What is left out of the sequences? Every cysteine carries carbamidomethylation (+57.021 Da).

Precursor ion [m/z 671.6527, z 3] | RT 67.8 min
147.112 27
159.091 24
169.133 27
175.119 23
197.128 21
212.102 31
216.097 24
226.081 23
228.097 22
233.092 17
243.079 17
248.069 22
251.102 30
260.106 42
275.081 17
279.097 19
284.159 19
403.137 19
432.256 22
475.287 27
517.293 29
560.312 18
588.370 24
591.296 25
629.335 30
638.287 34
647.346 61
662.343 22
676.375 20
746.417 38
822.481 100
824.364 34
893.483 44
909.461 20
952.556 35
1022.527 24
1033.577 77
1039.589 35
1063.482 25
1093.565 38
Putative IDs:
#1 VCNQCGFNPNPHLTQVK (prob. 0.90)
PTMs: only the fixed ones; Molecular formula: C85H133N27O26S2; Calculated mass: 2011.9357 Da; Explained intensity: 30%; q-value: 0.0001; Protein match: Protein bassoon (Bsn, O88737); Residues: 194-210; Order not shown by the fragments: V1-C2, N3-N8, P9-N10, P11-H12, T14-V16
Assigned peaks: [(147.112, "y(1)"), (260.106, "b(2)"), (403.137, "int(CNQ)"), (475.287, "y(4)"), (517.293, "y(9)²⁺"), (588.370, "y(5)"), (676.375, "int(PHLTQV)"), (822.481, "y(7)"), (1033.577, "y(9)")]

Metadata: The sample originates from Mus musculus. Experimental condition: genotype: wild type. The proteins underwent trypsin digestion. How were the spectra acquired? On Q Exactive Plus, using HCD.